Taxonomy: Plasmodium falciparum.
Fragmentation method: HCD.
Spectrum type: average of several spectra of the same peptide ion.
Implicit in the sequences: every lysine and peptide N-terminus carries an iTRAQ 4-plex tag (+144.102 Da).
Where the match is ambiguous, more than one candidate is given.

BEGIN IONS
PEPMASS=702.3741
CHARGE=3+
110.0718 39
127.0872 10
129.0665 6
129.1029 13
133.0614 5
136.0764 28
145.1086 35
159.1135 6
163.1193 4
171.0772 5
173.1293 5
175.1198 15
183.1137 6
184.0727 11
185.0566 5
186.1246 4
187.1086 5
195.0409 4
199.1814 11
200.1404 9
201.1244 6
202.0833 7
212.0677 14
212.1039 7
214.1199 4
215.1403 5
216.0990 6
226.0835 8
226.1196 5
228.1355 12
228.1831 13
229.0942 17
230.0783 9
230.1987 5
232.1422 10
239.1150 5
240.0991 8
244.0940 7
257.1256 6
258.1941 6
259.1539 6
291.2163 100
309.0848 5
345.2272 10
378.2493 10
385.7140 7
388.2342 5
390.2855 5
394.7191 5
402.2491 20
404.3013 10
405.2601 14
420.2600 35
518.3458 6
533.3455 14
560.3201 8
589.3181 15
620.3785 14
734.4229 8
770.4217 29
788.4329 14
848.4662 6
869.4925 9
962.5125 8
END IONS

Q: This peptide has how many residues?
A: Length: 16 residues.

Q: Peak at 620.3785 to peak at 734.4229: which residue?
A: The gap amounts to 114.0444; the matching residue is asparagine (N) at residue mass 114.0429.

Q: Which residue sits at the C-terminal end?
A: Residue: lysine (K).

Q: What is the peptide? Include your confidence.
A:
#1 SINEISVQQNNNSIEK	99%

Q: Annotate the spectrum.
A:
cleaved tag: 145.1086
b1+: 232.1422
y1+: 291.2163
b2+: 345.2272
y2-H2O+: 402.2491
y2+: 420.2600
y3+: 533.3455
y4+: 620.3785
y5+: 734.4229
b6-H2O+: 770.4217
b6+: 788.4329
y6+: 848.4662
b7-H2O+: 869.4925
y7+: 962.5125